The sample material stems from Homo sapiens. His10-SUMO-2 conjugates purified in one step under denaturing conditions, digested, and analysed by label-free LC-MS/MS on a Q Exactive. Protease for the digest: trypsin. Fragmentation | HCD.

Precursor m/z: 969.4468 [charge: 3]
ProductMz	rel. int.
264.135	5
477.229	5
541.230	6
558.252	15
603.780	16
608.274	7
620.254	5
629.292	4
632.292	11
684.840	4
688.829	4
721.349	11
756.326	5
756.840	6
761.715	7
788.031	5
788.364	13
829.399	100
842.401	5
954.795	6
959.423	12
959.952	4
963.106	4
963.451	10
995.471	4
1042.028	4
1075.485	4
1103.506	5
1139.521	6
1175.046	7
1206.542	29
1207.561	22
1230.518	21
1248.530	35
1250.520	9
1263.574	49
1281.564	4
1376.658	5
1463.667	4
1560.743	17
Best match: ASGENVASKDDSSPPSLGPDC(+57.02)LIMNSEK at M+1
Conf.: 90%
Not ruled out: n/a
Modified residues: carbamidomethylation on C21 | Theoretical neutral mass: 2904.3117 Da | Explained intensity: 74% | Bond coverage: 11 of 27 | Source protein: PR domain zinc finger protein 2 (PRDM2, Q13029) | Residues: 435-462 | Taxon: Homo sapiens
Identified fragments: 477.229 [y4+]; 608.274 [y5+]; 721.349 [y6+]; 1206.542 [y10+]; 603.780 [y10++]; 1263.574 [y11+]; 632.292 [y11++]; 1376.658 [y12+]; 688.829 [y12++]; 1463.667 [y13+]; 1560.743 [y14+]; 829.399 [y15++]; 558.252 [b6+]; 629.292 [b7+]; 1248.530 [b13+]; 541.230 [b6-NH3+]; 1230.518 [b13-H2O+]; 756.326 [b16-H2O++]; 756.840 [b16-NH3++]; 963.106 [p-H2O+++]; 963.451 [p-NH3+++]